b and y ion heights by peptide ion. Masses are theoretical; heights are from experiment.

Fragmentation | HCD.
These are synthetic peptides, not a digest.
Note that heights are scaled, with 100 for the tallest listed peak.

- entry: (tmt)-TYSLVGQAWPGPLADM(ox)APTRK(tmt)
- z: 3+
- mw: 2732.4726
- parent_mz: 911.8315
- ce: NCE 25
mass  I  assignment
1235.662  25  b9
1049.583  50  b8
971.014  25  y16²⁺
842.956  25  y13²⁺
793.466  25  b5
749.916  100  y12²⁺
474.779  50  y6²⁺
END

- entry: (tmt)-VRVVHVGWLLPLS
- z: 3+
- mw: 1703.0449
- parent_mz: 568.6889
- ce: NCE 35
mass  I  assignment
976.625  2  b7
820.535  2  b5
694.940  33  b10²⁺
683.477  1  b4
638.398  100  b9²⁺
581.856  82  b8²⁺
488.816  26  b7²⁺
460.306  7  b6²⁺
429.271  1  y4
410.771  6  b5²⁺
316.187  30  y3
219.134  5  y2
106.050  2  y1
END

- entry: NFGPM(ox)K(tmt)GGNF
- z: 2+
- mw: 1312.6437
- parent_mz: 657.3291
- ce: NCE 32
mass  I  assignment
1052.540  89  y8
1034.529  5  b8
995.518  56  y7
977.508  4  b7
920.486  16  b6
898.465  23  y6
751.430  71  y5
600.308  30  y9²⁺
574.790  10  b9²⁺
526.773  100  y8²⁺
517.768  17  b8²⁺
498.263  92  y7²⁺
489.257  9  b7²⁺
460.747  19  b6²⁺
394.172  6  y4
337.151  4  y3
319.140  23  b3
280.129  16  y2
262.119  67  b2
166.086  15  y1
END

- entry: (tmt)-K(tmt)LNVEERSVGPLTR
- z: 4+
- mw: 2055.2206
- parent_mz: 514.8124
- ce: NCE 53
mass  I  assignment
814.555  6  b3
729.425  16  y7
707.925  3  b8²⁺
642.393  14  y6
587.428  8  b1
586.358  15  b6²⁺
543.325  38  y5
521.837  27  b5²⁺
486.303  17  y4
472.285  7  b8³⁺
457.315  14  b4²⁺
443.267  7  y8²⁺
407.781  84  b3²⁺
389.251  16  y3
350.760  19  b2²⁺
294.218  24  b1²⁺
276.167  17  y2
243.655  4  y4²⁺
175.119  100  y1
END

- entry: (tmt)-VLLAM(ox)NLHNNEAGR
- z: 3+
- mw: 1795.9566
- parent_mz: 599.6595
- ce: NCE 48
mass  I  assignment
1024.492  2  y9
910.449  2  y8
887.522  2  b6
797.365  15  y7
773.479  4  b5
660.306  38  y6
626.444  64  b4
555.407  79  b3
546.263  17  y5
442.323  100  b2
432.220  9  y4
399.186  7  y7²⁺
329.239  74  b1
303.178  29  y3
232.140  7  y2
175.119  27  y1
END

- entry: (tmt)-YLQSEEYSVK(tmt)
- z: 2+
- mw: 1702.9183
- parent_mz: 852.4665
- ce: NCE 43
mass  I  assignment
1311.699  2  y9
1229.589  4  b8
1198.615  2  y8
1142.557  7  b7
1070.557  6  y7
983.525  3  y6
979.493  17  b6
854.482  6  y5
850.451  15  b5
725.440  13  y4
721.408  12  b4
634.376  27  b3
562.376  23  y3
506.318  42  b2
475.344  18  y2
393.234  100  b1
376.276  61  y1
END

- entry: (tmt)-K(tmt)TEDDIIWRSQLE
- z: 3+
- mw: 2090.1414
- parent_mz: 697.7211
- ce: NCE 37
mass  I  assignment
1504.728  2  y12
1274.638  3  y10
1273.740  2  b7
1159.611  11  y9
1047.572  5  b5
1044.584  17  y8
931.500  13  y7
916.009  1  b11²⁺
851.980  1  b10²⁺
818.416  13  y6
730.414  5  b8²⁺
637.374  30  b7²⁺
632.336  5  y5
587.428  4  b1
580.832  32  b6²⁺
524.290  100  b5²⁺
466.776  30  b4²⁺
409.263  8  b3²⁺
344.742  4  b2²⁺
294.218  6  b1²⁺
261.145  8  y2
148.060  8  y1
END

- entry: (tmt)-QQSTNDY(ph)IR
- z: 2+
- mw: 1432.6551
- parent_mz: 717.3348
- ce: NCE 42
mass  I  assignment
1146.467  8  b7
948.382  12  y7
903.437  81  b6
861.350  9  y6
788.410  9  b5
674.367  15  b4
646.260  9  y4
573.319  17  b3
531.233  61  y3
486.287  40  b2
358.229  56  b1
288.203  5  y2
175.119  100  y1
END

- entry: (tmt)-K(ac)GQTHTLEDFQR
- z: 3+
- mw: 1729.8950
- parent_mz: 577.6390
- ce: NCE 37
mass  I  assignment
1045.506  15  y8
908.447  100  y7
823.462  5  b5
807.400  85  y6
694.315  58  y5
686.403  100  b4
641.335  34  b9²⁺
585.356  82  b3
583.822  10  b8²⁺
573.781  5  y9²⁺
565.273  39  y4
523.257  6  y8²⁺
519.301  9  b7²⁺
462.759  37  b6²⁺
457.297  40  b2
450.246  93  y3
412.235  44  b5²⁺
400.276  27  b1
343.705  7  b4²⁺
303.178  6  y2
293.182  5  b3²⁺
200.642  4  b1²⁺
175.119  91  y1
END